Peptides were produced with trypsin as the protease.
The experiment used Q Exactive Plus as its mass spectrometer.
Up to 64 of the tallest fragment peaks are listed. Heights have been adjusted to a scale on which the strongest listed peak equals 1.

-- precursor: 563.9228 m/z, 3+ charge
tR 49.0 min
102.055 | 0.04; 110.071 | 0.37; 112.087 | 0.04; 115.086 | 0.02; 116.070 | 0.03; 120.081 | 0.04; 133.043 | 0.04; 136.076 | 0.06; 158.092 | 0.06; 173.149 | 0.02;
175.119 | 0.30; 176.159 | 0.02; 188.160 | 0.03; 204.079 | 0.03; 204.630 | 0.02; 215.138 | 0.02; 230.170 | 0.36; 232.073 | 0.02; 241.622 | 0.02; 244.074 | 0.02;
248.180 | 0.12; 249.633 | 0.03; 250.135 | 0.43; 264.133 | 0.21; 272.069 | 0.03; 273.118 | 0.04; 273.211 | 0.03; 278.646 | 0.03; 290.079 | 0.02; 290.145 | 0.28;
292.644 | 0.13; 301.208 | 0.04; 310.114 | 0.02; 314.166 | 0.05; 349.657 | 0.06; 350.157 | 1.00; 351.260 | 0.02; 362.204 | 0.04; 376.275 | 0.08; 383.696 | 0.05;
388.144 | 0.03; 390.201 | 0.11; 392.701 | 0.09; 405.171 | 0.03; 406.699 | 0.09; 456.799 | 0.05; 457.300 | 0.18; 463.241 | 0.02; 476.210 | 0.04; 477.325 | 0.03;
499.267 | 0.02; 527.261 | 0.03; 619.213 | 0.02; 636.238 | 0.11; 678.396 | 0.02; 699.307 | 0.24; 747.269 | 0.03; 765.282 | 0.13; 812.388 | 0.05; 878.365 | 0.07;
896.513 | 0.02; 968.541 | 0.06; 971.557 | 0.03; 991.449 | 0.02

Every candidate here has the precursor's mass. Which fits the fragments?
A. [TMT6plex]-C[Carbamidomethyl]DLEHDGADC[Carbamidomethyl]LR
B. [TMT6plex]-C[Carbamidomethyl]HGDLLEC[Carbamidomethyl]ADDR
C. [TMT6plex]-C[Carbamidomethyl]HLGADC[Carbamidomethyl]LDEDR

Answer: B

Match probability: 99%
Ion assignments:
102.055 → Imm-E
110.071 → Imm-H
112.087 → Imm-R-NH3
133.043 → Imm-C(cam)
158.092 → y1-NH3
175.119 → y1
204.079 → internal-C[Carbamidomethyl]A-CO
230.170 → cleaved tag
232.073 → internal-C[Carbamidomethyl]A
264.133 → b2²⁺
272.069 → internal-EC[Carbamidomethyl]-H2O
273.118 → y2-NH3
290.079 → internal-EC[Carbamidomethyl]
290.145 → y2
292.644 → b3²⁺
310.114 → y5-NH3²⁺
350.157 → b4²⁺
362.204 → a1
388.144 → y3-NH3
390.201 → b1
405.171 → y3
406.699 → b5²⁺
463.241 → b6²⁺
476.210 → y4
499.267 → a2
527.261 → b2
619.213 → y5-NH3
636.238 → y5
699.307 → b4
747.269 → y6-H2O
765.282 → y6
812.388 → b5
878.365 → y7
991.449 → y8